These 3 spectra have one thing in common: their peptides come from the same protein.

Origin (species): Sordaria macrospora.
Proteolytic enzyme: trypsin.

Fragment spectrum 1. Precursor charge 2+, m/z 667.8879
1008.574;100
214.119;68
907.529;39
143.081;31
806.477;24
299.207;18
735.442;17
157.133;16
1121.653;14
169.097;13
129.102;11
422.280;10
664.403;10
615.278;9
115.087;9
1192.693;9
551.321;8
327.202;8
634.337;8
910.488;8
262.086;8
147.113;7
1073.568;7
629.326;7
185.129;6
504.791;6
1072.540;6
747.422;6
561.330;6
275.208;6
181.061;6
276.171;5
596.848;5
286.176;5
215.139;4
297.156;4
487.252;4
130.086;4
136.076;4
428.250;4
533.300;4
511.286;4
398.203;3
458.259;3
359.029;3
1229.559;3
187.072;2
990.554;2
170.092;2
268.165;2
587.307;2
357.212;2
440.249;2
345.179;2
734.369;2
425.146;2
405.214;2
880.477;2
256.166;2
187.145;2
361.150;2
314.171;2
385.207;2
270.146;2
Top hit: AAAITTAALEFKK (confidence 99%)
Matched peaks: y9 at 1008.574 | b3 at 214.119 | y8 at 907.529 | b2 at 143.081 | y7 at 806.477 | a4 at 299.207 | y6 at 735.442 | internal AI-CO at 157.133 | y10 at 1121.653 | y1-H2O at 129.102 | y3 at 422.280 | y5 at 664.403 | a2 at 115.087 | y11 at 1192.693 | y4 at 551.321 | b4 at 327.202 | y1 at 147.113 | internal AI at 185.129 | y9^2+ at 504.791 | y10^2+ at 561.330 | y2 at 275.208 | internal FK at 276.171 | y11^2+ at 596.848 | internal AIT at 286.176 | internal IT at 215.139 | y1-NH3 at 130.086 | b5 at 428.250 | b6-H2O at 511.286 | y9-H2O at 990.554 | internal AIT-H2O at 268.165 | internal AAIT at 357.212 | internal TTAA at 345.179 | internal EFK at 405.214 | internal AAI at 256.166 | internal IT-CO at 187.145 | internal ALE at 314.171 | internal AALE at 385.207
Probably mixed in: NM[+15.9949]YYITGESIK (2+), giving b2 at 262.086 | b3 at 425.146 | y6 at 634.337 | y7 at 747.422 | y8 at 910.488

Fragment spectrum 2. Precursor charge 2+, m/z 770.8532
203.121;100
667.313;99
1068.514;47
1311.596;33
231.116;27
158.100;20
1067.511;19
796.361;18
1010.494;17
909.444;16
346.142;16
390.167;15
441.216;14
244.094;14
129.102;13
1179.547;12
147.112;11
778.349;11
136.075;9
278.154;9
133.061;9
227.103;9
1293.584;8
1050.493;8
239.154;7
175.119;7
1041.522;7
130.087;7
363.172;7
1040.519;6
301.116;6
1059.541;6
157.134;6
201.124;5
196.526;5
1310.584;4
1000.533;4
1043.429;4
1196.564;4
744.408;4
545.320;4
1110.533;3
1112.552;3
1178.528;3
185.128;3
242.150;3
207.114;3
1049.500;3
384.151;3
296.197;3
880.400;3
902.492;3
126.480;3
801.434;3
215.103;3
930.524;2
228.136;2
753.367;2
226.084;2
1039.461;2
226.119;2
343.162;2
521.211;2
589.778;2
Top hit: MVDQGTLEPEYMK (confidence 99%)
Matched peaks: a2 at 203.121 | y5 at 667.313 | b2 at 231.116 | y9 at 1067.511 | y6 at 796.361 | y8 at 1010.494 | y7 at 909.444 | b3 at 346.142 | y6-NH3^2+ at 390.167 | y3 at 441.216 | internal DQ at 244.094 | y1-H2O at 129.102 | y1 at 147.112 | y6-H2O at 778.349 | Imm-Y at 136.075 | y2 at 278.154 | internal EP at 227.103 | y11-NH3 at 1293.584 | y9-NH3 at 1050.493 | y1-NH3 at 130.087 | internal DQG at 301.116 | y11 at 1310.584 | y10-NH3 at 1178.528 | y9-H2O at 1049.500 | internal VD at 215.103 | internal VDQ at 343.162 | internal PEYM at 521.211 | y10-NH3^2+ at 589.778

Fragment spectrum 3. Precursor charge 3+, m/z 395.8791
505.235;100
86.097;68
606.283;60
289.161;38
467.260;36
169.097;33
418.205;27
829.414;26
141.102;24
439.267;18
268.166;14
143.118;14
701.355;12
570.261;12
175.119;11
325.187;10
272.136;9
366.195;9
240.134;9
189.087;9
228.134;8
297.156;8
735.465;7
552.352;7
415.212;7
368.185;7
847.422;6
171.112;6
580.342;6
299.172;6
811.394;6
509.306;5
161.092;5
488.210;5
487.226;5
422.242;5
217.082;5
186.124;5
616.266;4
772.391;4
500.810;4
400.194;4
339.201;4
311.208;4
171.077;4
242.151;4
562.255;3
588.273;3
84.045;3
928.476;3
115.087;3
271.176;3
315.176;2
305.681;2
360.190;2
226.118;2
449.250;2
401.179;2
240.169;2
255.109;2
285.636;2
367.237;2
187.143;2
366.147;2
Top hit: APAVGALTSENR (confidence 99%)
Matched peaks: y4 at 505.235 | Imm-L/I at 86.097 | y5 at 606.283 | y2 at 289.161 | b6 at 467.260 | b2 at 169.097 | y3 at 418.205 | y8-H2O at 829.414 | a2 at 141.102 | a6 at 439.267 | internal PAV at 268.166 | internal AV-CO at 143.118 | y6-H2O at 701.355 | y1 at 175.119 | internal PAVG at 325.187 | y2-NH3 at 272.136 | b3 at 240.134 | internal TS at 189.087 | internal AVG at 228.134 | a7 at 552.352 | y8-H2O^2+ at 415.212 | y8 at 847.422 | internal AV at 171.112 | b7 at 580.342 | internal AVGA at 299.172 | internal PAVGAL at 509.306 | internal TS-CO at 161.092 | y4-NH3 at 488.210 | y4-H2O at 487.226 | internal SE at 217.082 | y7-H2O at 772.391 | y3-H2O at 400.194 | b4 at 339.201 | a4 at 311.208 | internal TS-H2O at 171.077 | internal GAL at 242.151 | y5-H2O at 588.273 | Imm-E-H2O at 84.045 | y9-H2O at 928.476 | y6^2+ at 360.190 | b6-H2O at 449.250 | y3-NH3 at 401.179

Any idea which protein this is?
Carnitine O-acetyltransferase, mitochondrial (SMACR_01845, A0A8S9A5W8).

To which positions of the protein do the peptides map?
AAAITTAALEFKK (169-181), MVDQGTLEPEYMK (182-194), APAVGALTSENR (271-282).

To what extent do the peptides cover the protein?
A total of 38 of 644 residues (6%).